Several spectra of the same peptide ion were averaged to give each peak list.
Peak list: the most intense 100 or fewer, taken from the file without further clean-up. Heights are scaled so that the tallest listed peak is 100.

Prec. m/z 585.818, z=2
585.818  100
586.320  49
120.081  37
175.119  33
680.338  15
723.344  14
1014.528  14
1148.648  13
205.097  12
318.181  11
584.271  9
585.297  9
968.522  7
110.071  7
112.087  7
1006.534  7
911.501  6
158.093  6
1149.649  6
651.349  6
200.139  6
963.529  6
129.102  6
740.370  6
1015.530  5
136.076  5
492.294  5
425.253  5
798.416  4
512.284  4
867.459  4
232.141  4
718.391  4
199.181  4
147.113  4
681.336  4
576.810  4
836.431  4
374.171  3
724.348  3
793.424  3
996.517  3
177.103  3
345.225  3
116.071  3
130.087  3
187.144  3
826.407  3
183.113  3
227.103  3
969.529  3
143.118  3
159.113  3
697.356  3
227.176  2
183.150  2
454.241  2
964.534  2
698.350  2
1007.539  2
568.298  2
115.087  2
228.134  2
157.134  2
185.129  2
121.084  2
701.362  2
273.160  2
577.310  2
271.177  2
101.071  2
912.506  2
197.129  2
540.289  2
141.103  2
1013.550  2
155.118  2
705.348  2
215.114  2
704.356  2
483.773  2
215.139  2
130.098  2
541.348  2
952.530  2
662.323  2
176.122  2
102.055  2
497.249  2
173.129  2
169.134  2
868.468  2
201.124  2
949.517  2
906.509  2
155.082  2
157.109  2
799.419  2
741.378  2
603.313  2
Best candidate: FGLIPEFIGR with a sodium ion in place of a proton (+21.982 Da) (unlocalised)
Confidence: confident
Taxon: Escherichia coli
What each peak is: y1+ at 175.119 | y2+ at 232.141 | y3+ at 345.225 | y4+ at 492.294 | y6+ at 740.370 | y8++ at 483.773 | y9++ at 512.284 | b2+ at 205.097 | b3+ at 318.181 | b7+ at 826.407 | b9+ at 996.517 | y1-H2O+ at 157.109 | y1-NH3+ at 158.093 | y2-NH3+ at 215.114 | y6-NH3+ at 723.344 | y7-NH3+ at 836.431 | y8-NH3+ at 949.517 | y9-NH3+ at 1006.534 | a2+ at 177.103 | a7+ at 798.416 | a9+ at 968.522 | precursor-H2O++ at 576.810 | precursor++ at 585.818 | internal LI-CO at 199.181 | internal LI at 227.176 | immonium R-NH3 at 112.087 | immonium F at 120.081 | immonium F isotope at 121.084 | y1+ isotope at 176.122 | precursor-H2O++ isotope at 577.310 | precursor++ isotope at 586.320 | y6-NH3+ isotope at 724.348 | y6+ isotope at 741.378 | a7+ isotope at 799.419 | a9+ isotope at 969.529 | y9-NH3+ isotope at 1007.539

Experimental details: The sample material stems from Escherichia coli. Dissociation method: HCD.